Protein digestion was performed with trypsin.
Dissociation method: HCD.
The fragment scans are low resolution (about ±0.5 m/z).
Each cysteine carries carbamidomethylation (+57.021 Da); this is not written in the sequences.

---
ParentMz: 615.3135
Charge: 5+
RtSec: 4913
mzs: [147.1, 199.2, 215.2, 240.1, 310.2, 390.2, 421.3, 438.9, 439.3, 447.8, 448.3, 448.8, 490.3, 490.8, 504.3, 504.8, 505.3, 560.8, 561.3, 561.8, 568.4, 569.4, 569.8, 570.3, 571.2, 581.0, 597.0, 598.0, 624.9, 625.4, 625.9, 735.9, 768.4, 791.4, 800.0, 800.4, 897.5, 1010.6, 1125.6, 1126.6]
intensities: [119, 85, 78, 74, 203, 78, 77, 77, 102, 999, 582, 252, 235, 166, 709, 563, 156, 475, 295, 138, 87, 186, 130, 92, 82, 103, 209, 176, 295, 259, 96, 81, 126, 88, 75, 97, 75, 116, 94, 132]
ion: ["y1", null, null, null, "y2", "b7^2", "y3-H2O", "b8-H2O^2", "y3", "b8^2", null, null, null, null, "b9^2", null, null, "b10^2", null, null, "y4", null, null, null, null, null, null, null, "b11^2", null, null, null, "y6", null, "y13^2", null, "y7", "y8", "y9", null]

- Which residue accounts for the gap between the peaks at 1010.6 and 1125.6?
  For a gap of 115.0, the match is aspartate (D), with residue mass 115.0.

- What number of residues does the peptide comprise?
  The peptide is 26 residues long.

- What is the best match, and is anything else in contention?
  #1 RLEAAHTDLLQLLESEKDLEEAEEYK | secure

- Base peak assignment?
  Peak at m/z 447.8, assigned b8^2: the first 8 residues (RLEAAHTD), charge 2+.

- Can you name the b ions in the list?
  b7, b8, b9, b10 and b11.

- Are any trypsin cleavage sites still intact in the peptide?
  Yes: after R1 and K17 (2 in all).

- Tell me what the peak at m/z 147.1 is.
  m/z 147.1 corresponds to y1, i.e. the last residue (K), charge 1+.